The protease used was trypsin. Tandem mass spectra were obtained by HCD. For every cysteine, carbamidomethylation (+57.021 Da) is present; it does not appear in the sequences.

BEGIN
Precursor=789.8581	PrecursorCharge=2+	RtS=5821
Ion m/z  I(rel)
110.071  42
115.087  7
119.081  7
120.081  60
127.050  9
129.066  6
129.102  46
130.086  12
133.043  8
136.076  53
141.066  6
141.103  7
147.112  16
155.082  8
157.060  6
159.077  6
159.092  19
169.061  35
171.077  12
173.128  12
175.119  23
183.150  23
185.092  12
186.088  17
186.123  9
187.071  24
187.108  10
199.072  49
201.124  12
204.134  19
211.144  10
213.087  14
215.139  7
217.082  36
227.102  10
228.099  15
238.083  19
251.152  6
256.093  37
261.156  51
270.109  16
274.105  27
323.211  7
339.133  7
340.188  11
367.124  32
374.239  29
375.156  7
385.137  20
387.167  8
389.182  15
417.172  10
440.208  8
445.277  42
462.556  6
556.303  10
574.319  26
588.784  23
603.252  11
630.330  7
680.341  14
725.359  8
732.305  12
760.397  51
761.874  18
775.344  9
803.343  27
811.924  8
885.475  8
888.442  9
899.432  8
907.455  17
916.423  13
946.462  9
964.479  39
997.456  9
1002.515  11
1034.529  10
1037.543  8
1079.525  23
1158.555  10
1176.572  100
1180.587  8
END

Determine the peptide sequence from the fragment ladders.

Given a precursor m/z of 789.8581 and a charge of 2+, the neutral mass equals 1577.702 Da.

y series, read from the C-terminus, starting from water plus a proton (19.018):
y1 147.112: +128.094 = K
y2 204.134: +57.022 = G
y3 261.156: +57.022 = G
y4 374.239: +113.083 = L/I
y5 445.277: +71.038 = A
y6 574.319: +129.042 = E
y7 760.397: +186.078 = W
y8 907.455: +147.058 = F
y9 964.479: +57.024 = G
y10 1079.525: +115.046 = D
y11 1176.572: +97.047 = P
End of the y ladder to MH+: 402.14 = a gap, left open

b series, N-terminal end first, starting from the mass of a proton (1.007):
b 187.071: +186.064 = possibly W, or A + D, or E + G (order not shown)
b 274.105: +87.034 = S

Given the precursor mass, the b ion at 274.105 and the y ion at 1176.572 break bonds that are 129.04 apart: E

What the steps support is (186.064 Da)SEPDGFWEALGGK; they leave the rest open. Mass does not tell L from I, so L stands for either.

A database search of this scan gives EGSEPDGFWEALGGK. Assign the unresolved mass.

EG accounts for the 186.064 gap (calc. 186.064).
The peptide's calculated mass is 1577.700 Da.

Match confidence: 99%
Fragment annotation: 120.081: imm(F), 129.102: y1-H2O, 130.086: y1-NH3, 147.112: y1, 159.077: a2, 159.092: imm(W), 169.061: b2-H2O, 185.092: internal PD-CO, 186.123: y2-H2O, 187.071: b2, 187.108: y2-NH3, 199.072: internal SE-H2O, 204.134: y2, 213.087: internal PD, 217.082: internal SE, 227.102: internal EP, 256.093: b3-H2O, 261.156: y3, 270.109: internal PDG, 274.105: b3, 374.239: y4, 385.137: b4-H2O, 387.167: internal WEA, 445.277: y5, 556.303: y6-H2O, 574.319: y6, 588.784: y11^2, 603.252: internal PDGFW, 760.397: y7, 907.455: y8, 964.479: y9, 1079.525: y10, 1158.555: y11-H2O, 1176.572: y11